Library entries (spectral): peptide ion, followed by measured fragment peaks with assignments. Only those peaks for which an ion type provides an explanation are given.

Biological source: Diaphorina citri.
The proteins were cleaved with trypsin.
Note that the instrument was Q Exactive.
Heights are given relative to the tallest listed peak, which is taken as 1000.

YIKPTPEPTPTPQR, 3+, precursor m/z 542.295
136.08=296 immonium Y
171.11=338 int(PT-28)
175.12=123 y1
181.10=71 int(PT-18)
199.11=418 int(PT)
226.12=74 int(PQ)
227.10=208 int(PE)
249.16=358 a2
277.15=130 b2
299.67=180 y5^2+
383.20=94 y3-17
400.23=350 y3
425.20=145 int(PTPE)
580.32=139 y5-18
598.33=1000 y5
603.35=134 b5
731.41=124 y13^2+
778.42=117 y7-18
796.43=304 y7
829.45=136 b7
Posterior probability: 99%

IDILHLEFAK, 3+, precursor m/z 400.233
84.08=145 immonium K-17
86.10=1000 immonium L/I
110.07=238 immonium H
120.08=70 immonium F
129.10=138 y1-18
130.09=116 y1-17
147.11=127 y1
183.11=45 y3^2+
200.14=17 y2-18
201.12=335 a2
218.15=48 y2
223.16=45 int(LH-28)
229.12=119 b2
243.13=31 int(LE)
251.15=112 int(LH)
362.18=28 int(HLE-18)
364.23=41 int(ILH)
365.22=45 y3
372.71=143 y6^2+
380.19=36 int(HLE)
429.25=56 y7^2+
479.26=41 int(DILH)
494.26=41 y4
527.26=17 int(HLEF)
543.30=35 y9^2+
607.34=89 y5
744.41=86 y6
857.49=52 y7
Posterior probability: 99%

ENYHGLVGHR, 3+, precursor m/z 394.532
84.04=324 immonium E-18
86.10=285 immonium L/I
102.06=195 a1
110.07=1000 immonium H
136.08=130 immonium Y
175.12=402 y1
195.09=89 int(HG)
312.18=81 y2
369.20=353 y3
388.22=122 y7^2+
468.27=117 y4
526.20=94 b4-18
583.23=119 b5-18
638.38=109 y6
Posterior probability: 99%

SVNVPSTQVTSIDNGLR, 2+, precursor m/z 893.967
159.11=231 a2
169.10=53 b2-18
175.12=61 y1
186.12=269 int(VN-28)
187.11=295 b2
214.12=104 int(VN)
301.15=1000 b3
345.22=191 y3
372.22=167 a4
383.19=27 b4-17
400.22=152 b4
414.20=75 int(PSTQ)
459.27=144 y4
513.27=49 int(PSTQV)
574.30=55 y5
685.85=28 y13-17^2+
687.38=30 y6
694.36=102 y13^2+
774.41=47 y7
875.46=120 y8
974.53=55 y9
1102.59=46 y10
1290.66=34 y12
1387.72=543 y13
Posterior probability: 99%